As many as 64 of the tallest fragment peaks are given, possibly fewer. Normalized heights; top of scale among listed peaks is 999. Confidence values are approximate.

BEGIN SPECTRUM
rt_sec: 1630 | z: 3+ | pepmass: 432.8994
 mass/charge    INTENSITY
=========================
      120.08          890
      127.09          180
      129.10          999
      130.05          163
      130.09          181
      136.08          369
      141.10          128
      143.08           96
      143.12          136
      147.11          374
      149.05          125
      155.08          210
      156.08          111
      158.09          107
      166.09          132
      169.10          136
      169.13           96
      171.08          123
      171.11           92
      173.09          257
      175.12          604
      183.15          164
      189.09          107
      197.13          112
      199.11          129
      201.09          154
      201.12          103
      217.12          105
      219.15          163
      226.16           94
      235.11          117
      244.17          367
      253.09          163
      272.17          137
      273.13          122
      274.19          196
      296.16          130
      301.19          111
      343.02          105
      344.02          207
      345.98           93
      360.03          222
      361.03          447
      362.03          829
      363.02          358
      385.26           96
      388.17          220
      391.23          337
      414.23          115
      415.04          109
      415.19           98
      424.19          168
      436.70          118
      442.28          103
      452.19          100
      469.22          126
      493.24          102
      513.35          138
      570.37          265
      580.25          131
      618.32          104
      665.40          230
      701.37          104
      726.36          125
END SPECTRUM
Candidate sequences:
#1 DHAQQFGPLRK	85%
#2 another sequence or form	15%
Mods: none | Theoretical neutral mass: 1295.6735 Da | Precursor mass error: +2.2 ppm | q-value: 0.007 | Order not shown by the fragments: D1-H2, A3-Q4, P8-R10
Peak identities:
y1-18	129.10
Imm-F	120.08
y1	147.11
y5	570.37
y1-17	130.09
b2	253.09
y4	513.35
b5	580.25
b4	452.19

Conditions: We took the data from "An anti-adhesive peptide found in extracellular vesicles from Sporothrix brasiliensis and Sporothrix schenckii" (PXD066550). The sample comes from Sporothrix sp. Enzyme: trypsin. Mass spectrometer: Orbitrap Exploris 480. Fragmentation method: HCD.